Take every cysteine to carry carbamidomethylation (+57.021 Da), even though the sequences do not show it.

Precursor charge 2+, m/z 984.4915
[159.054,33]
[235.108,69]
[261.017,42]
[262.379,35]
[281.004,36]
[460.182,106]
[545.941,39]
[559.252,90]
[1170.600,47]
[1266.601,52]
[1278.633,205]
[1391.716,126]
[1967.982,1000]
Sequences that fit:
* DFQSVIGKEVKDEMQSK - 0.60
* another sequence or form - 0.40
Neutral mass: 1966.968 Da
Matched peaks: 1967.982 -> p, 1278.633 -> y11, 1391.716 -> y12, 460.182 -> b4-H2O, 559.252 -> b5-H2O, 235.108 -> a2

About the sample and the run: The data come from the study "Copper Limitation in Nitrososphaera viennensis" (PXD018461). This sample is of Nitrososphaera viennensis EN76 origin. Recorded for this sample: strain: EN76; material: cells; treatment: copper limitation (TETA chelator); time: 13 days; extract: TRIzol protein extract. Peptides were produced with trypsin as the protease. Acquisition was done on Q Exactive Plus. Fragment m/z values are singly charged equivalents where a charge could be assigned, and as recorded otherwise.